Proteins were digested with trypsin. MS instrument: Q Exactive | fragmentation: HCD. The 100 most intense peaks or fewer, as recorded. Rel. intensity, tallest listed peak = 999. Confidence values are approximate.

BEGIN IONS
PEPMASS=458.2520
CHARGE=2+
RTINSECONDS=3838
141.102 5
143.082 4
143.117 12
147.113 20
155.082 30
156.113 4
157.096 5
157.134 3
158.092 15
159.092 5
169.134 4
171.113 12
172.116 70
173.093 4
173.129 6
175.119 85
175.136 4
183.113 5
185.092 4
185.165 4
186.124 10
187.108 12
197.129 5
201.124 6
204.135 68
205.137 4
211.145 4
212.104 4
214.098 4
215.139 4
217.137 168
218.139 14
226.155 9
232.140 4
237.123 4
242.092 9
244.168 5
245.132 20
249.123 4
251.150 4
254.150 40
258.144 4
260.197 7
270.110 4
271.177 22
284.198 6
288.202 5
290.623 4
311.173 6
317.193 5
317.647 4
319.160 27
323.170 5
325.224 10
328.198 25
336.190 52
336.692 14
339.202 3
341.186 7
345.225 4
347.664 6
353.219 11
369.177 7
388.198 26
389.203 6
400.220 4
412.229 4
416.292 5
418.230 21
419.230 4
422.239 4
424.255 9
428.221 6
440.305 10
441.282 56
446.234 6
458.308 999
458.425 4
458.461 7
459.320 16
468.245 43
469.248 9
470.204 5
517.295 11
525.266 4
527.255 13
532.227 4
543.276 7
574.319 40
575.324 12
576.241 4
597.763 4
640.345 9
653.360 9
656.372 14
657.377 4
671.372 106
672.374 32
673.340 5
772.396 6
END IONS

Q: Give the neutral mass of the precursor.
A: Computed: 914.489 Da. Method: (m/z − 1.00728) × 2.

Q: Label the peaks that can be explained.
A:
217.137: a2
671.372: y7
204.135: y2
336.190: y7++
468.245: internal PGVVD
574.319: y6
254.150: internal PGV
672.374: y7 13C
155.082: internal PG
319.160: y3
418.230: y4
147.113: y1
245.132: b2
218.139: a2 13C
336.692: y7++ 13C
187.108: y2-NH3
575.324: y6 13C
517.295: y5
353.219: internal PGVV
186.124: y2-H2O
469.248: internal PGVVD 13C
653.360: y7-H2O
157.096: internal GV
205.137: y2 13C
400.220: y4-H2O
211.145: internal IP
419.230: y4 13C
525.266: internal PGVVDG

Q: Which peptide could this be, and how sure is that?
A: MIPGVVDGK
Probability correct: 0.99

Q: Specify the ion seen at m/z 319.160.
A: Ion: y3. m/z: 319.160. Corresponds to the last 3 residues (DGK), charge 1+.

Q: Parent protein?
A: Pyrethroid hydrolase Ces2a (Ces2a, Q8K3R0), residues 308 to 316 (not unique: other genes encoding it, 2).